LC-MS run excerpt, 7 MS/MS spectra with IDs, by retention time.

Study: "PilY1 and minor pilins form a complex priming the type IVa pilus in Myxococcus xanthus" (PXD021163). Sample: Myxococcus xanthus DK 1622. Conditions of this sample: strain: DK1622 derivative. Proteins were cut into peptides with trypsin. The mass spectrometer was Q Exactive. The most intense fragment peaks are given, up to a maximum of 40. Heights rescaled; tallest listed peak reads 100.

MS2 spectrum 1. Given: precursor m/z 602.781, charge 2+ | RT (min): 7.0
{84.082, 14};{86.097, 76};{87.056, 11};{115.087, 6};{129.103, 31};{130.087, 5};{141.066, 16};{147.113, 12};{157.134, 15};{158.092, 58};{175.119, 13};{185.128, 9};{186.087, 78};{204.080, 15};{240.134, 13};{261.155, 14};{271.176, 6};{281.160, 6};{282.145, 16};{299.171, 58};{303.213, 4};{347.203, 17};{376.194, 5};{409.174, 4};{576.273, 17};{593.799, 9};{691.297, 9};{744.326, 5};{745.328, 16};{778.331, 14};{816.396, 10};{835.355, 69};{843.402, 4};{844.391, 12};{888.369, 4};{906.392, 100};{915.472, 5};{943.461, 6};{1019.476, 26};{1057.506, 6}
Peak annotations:
m/z 175.119: y1
m/z 347.203: y3
m/z 576.273: y5
m/z 691.297: y6
m/z 778.331: y7
m/z 835.355: y8
m/z 906.392: y9
m/z 1019.476: y10
m/z 186.087: b2
m/z 299.171: b3
m/z 409.174: y8-H2O++
m/z 281.160: b3-H2O
m/z 282.145: b3-NH3
m/z 87.056: a1
m/z 158.092: a2
m/z 271.176: a3
m/z 157.134: internal AL-CO
m/z 185.128: internal AL
m/z 86.097: imm(L/I)
ID: NALAGSDNDTAR (confident, 99%)
Share of listed intensity explained: 74% | Bond coverage: 8 of 11

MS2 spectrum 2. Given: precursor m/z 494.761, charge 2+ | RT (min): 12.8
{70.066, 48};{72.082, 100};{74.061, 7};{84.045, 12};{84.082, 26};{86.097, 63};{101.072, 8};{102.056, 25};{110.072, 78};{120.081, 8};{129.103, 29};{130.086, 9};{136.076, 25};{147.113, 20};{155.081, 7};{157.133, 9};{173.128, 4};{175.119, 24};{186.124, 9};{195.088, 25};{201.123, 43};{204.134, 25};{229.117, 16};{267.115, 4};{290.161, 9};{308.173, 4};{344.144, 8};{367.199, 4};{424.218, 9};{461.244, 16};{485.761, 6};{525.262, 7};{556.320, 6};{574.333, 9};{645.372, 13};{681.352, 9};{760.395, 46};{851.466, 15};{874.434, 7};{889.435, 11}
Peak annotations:
m/z 147.113: y1
m/z 204.134: y2
m/z 367.199: y3
m/z 424.218: y4
m/z 525.262: y5
m/z 681.352: y7
m/z 851.466: y9
m/z 195.088: b2
m/z 308.173: b3
m/z 129.103: y1-H2O
m/z 130.086: y1-NH3
m/z 186.124: y2-H2O
m/z 290.161: b3-H2O
m/z 485.761: precursor-H2O++
m/z 173.128: internal VT-CO
m/z 201.123: internal VT
m/z 72.082: imm(V)
m/z 74.061: imm(T)
m/z 84.082: imm(K-NH3)
m/z 86.097: imm(L/I)
m/z 110.072: imm(H)
m/z 136.076: imm(Y)
ID: HGLGVTGYGK (fairly confident, 90%)
Share of listed intensity explained: 66% | Bond coverage: 8 of 9
Looks chimeric with: VEDALNATR [z=2] - y1 175.119, b2 229.117, b3 344.144, y4 461.244, y5 574.333, y6 645.372, y7 760.395, y8 889.435

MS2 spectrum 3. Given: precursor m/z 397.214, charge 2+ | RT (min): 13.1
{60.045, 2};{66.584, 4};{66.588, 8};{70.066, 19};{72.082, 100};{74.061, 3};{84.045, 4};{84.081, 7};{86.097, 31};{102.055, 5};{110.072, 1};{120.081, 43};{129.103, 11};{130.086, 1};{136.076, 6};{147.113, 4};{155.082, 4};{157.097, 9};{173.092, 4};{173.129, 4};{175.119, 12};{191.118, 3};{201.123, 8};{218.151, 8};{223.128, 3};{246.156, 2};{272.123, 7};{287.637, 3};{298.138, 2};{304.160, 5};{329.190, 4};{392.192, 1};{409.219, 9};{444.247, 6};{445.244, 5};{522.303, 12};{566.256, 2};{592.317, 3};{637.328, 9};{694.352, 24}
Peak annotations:
m/z 175.119: y1
m/z 246.156: y2
m/z 409.219: y3
m/z 522.303: y4
m/z 637.328: y5
m/z 694.352: y6
m/z 157.097: b2
m/z 272.123: b3
m/z 392.192: y3-NH3
m/z 129.103: a2
m/z 72.082: imm(V)
m/z 86.097: imm(L/I)
m/z 136.076: imm(Y)
ID: VGDIYAR (confident, 99%)
Share of listed intensity explained: 59% | Bond coverage: 6 of 6

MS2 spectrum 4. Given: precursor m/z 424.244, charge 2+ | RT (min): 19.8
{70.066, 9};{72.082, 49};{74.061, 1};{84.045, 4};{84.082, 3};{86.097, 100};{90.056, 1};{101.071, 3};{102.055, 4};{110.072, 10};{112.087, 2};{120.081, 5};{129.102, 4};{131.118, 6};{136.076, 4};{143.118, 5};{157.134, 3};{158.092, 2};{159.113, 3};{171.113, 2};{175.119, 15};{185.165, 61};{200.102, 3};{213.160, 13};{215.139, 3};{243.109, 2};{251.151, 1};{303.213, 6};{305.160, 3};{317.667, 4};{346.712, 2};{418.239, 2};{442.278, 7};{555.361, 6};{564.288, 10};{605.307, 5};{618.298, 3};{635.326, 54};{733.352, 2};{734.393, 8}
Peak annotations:
m/z 175.119: y1
m/z 564.288: y5
m/z 635.326: y6
m/z 734.393: y7
m/z 213.160: b2
m/z 158.092: y1-NH3
m/z 305.160: y2-NH3
m/z 618.298: y6-NH3
m/z 185.165: a2
m/z 143.118: internal VA-CO
m/z 171.113: internal VA
m/z 243.109: internal AGN
m/z 72.082: imm(V)
m/z 86.097: imm(L/I)
m/z 112.087: imm(R-NH3)
m/z 120.081: imm(F)
ID: LVAGNAFR (confident, 99%)
Share of listed intensity explained: 78% | Bond coverage: 4 of 7

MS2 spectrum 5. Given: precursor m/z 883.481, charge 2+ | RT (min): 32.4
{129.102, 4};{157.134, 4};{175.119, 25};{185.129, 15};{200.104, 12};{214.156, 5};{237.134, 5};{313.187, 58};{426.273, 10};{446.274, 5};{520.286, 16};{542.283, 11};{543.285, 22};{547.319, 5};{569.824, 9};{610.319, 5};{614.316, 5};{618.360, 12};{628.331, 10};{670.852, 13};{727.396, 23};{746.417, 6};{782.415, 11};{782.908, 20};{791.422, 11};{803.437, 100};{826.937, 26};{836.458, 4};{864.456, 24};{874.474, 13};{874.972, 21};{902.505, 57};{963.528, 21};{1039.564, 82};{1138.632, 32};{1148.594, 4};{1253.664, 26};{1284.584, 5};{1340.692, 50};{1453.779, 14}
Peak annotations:
m/z 175.119: y1
m/z 446.274: y4
m/z 547.319: y5
m/z 618.360: y6
m/z 746.417: y7
m/z 803.437: y8
m/z 902.505: y9
m/z 1039.564: y10
m/z 520.286: y10++
m/z 1138.632: y11
m/z 569.824: y11++
m/z 1253.664: y12
m/z 1340.692: y13
m/z 670.852: y13++
m/z 1453.779: y14
m/z 791.422: y15++
m/z 826.937: y16++
m/z 185.129: b2
m/z 313.187: b3
m/z 426.273: b4
m/z 628.331: b6
m/z 727.396: b7
m/z 864.456: b8
m/z 963.528: b9
m/z 610.319: b12++
m/z 782.415: y15-H2O++
m/z 782.908: y15-NH3++
m/z 157.134: a2
m/z 836.458: a8
m/z 874.474: precursor-H2O++
m/z 874.972: precursor-NH3++
m/z 200.104: internal AQ
m/z 237.134: internal VH
ID: IAQLSDVHVGQATSALR (confident, 99%)
Share of listed intensity explained: 93% | Bond coverage: 14 of 16

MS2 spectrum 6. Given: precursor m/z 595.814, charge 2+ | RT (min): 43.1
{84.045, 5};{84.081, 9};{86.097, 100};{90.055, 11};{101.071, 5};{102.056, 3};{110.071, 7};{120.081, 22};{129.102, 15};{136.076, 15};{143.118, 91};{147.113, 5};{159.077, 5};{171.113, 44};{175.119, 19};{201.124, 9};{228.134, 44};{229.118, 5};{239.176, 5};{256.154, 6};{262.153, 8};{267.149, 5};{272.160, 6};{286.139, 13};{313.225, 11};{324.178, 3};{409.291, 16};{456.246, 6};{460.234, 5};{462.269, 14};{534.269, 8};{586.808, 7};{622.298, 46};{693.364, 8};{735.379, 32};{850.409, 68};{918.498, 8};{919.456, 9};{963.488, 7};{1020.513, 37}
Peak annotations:
m/z 175.119: y1
m/z 262.153: y2
m/z 462.269: y4
m/z 622.298: y5
m/z 735.379: y6
m/z 850.409: y7
m/z 963.488: y8
m/z 1020.513: y9
m/z 171.113: b2
m/z 228.134: b3
m/z 456.246: b5
m/z 143.118: a2
m/z 586.808: precursor-H2O++
m/z 201.124: internal SI
m/z 229.118: internal LD
m/z 286.139: internal GLD
m/z 86.097: imm(L/I)
ID: GLGLDIC[+57.0215]SISR (confident, 99%)
Share of listed intensity explained: 74% | Bond coverage: 8 of 10

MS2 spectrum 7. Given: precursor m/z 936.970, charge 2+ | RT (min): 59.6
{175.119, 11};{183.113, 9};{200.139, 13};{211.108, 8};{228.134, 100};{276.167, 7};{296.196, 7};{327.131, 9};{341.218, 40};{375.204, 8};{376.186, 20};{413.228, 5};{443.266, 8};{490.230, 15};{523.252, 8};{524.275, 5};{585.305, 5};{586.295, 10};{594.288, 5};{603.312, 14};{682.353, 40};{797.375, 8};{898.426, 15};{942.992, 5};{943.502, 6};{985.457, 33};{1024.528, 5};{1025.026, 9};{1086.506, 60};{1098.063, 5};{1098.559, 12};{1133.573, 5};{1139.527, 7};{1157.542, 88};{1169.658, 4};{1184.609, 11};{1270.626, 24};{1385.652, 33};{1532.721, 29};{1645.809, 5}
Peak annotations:
m/z 175.119: y1
m/z 276.167: y2
m/z 682.353: y6
m/z 797.375: y7
m/z 898.426: y8
m/z 985.457: y9
m/z 1086.506: y10
m/z 1157.542: y11
m/z 1270.626: y12
m/z 1385.652: y13
m/z 1532.721: y14
m/z 1645.809: y15
m/z 228.134: b2
m/z 341.218: b3
m/z 603.312: b5
m/z 1139.527: y11-H2O
m/z 211.108: b2-NH3
m/z 585.305: b5-H2O
m/z 200.139: a2
m/z 375.204: internal NLF
m/z 376.186: internal LFD
m/z 490.230: internal NLFD
ID: INLFDIATSTDGTTFTR (confident, 99%)
Share of listed intensity explained: 82% | Bond coverage: 12 of 16